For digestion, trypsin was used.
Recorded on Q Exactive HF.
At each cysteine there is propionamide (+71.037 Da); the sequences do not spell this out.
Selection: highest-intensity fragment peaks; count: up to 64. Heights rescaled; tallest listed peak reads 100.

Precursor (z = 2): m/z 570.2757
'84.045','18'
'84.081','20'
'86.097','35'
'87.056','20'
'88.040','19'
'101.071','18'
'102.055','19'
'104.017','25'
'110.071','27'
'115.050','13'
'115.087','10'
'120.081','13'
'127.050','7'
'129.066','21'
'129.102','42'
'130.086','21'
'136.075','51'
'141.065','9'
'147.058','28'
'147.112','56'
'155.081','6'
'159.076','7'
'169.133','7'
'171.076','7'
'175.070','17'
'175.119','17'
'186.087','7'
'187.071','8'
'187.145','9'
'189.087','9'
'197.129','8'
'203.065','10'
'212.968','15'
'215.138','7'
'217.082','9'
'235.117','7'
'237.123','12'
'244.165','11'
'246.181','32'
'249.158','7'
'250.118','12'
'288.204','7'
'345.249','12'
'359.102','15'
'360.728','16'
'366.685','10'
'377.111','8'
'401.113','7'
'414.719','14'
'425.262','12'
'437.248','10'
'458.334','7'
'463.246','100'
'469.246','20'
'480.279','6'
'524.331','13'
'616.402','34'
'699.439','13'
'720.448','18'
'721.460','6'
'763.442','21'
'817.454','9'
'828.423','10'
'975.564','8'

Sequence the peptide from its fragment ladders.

The precursor has m/z 570.2757 and charge 2+, which gives a neutral mass of 1138.537 Da.

y fragments, read from the C-terminus, starting with one water and one proton (19.018):
y1 147.112: +128.094 = K
y2 246.181: +99.069 = V
y3 345.249: +99.068 = V
y4 458.334: +113.085 = L/I
y6 616.402: +158.068 = possibly A + S, or G + T (order not shown)
y7 763.442: +147.040 = M(+15.99)
Last y -> MH+ (whole peptide): 376.10 = a gap that this step does not resolve

The b ladder begins at 1.007 (a proton) and is read from the N-terminus:
b2 203.065: +202.058 = possibly A + M, or D + S (order not shown)
b3 377.111: +174.046 = C(+71.04)

Result: <202.058>CM[Oxidation]<158.068>LVVK, incomplete where a mass is shown. L is written for L/I.

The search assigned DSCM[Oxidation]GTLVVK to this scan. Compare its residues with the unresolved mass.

DS accounts for the 202.058 gap (calc. 202.059).
GT accounts for the 158.068 gap (calc. 158.069).
Whole peptide: calculated 1138.536 Da, measured 1138.537.

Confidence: 99%
Fragment ions:
ion	m/z
y1	147.11
y1-H2O	129.10
Imm-L/I	86.10
y6	616.40
y2	246.18
y7	763.44
y1-NH3	130.09
Imm-K-NH3	84.08
y8^2	469.25
a1	88.04
a2	175.07
b3-H2O	359.10
y7-CH4SO	699.44
y3	345.25
y8-CH4SO^2	437.25
b2	203.07
b3	377.11
y4	458.33